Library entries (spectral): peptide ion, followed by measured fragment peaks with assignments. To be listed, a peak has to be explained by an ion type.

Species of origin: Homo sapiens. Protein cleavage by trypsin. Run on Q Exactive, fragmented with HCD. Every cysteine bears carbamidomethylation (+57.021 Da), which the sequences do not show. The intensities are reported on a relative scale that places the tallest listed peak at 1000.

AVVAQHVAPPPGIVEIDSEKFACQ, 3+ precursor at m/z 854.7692
110.071|378 (imm(H)),
120.080|115 (imm(F)),
130.049|237 (y1-NH3),
133.043|122 (imm(C(cam))),
141.102|45 (int AP-CO),
143.117|126 (a2),
147.076|480 (y1),
155.080|119 (int PG),
169.097|54 (int AP),
171.112|148 (b2),
195.111|59 (int PP),
201.122|86 (int VE-CO),
229.118|141 (int VE),
232.075|52 (int AC),
252.134|91 (int PPG),
268.165|62 (int VAP),
270.180|76 (b3),
289.095|98 (y2-H2O),
290.077|66 (y2-NH3),
307.106|400 (y2),
323.208|56 (b4-H2O),
349.187|142 (int PPPG),
378.139|65 (y3),
436.230|54 (int VAQH),
437.248|82 (b9++),
462.270|102 (int PPPGI),
485.772|68 (b10++),
525.213|54 (y4),
561.336|76 (int PPPGIV),
562.812|103 (b12++),
578.340|84 (a6),
593.330|61 (int PPGIVE),
606.335|284 (b6),
619.355|191 (b13++),
653.306|151 (y5),
668.888|133 (b14++),
705.402|235 (b7),
733.409|202 (b15++),
776.439|1000 (b8),
782.346|78 (y6),
789.952|49 (b16++),
790.458|61 (b16++ isotope),
869.377|151 (y7),
873.499|84 (b9),
893.933|105 (y16++),
946.501|82 (b19-H2O++),
984.406|297 (y8),
1093.091|109 (b21++),
1097.493|187 (y9),
1124.615|170 (b12),
1128.605|316 (b22++),
1208.619|163 (b23++),
1226.532|132 (y10),
1237.695|96 (b13),
1238.696|104 (b13 isotope),
1325.610|59 (y11)
Probability: 99%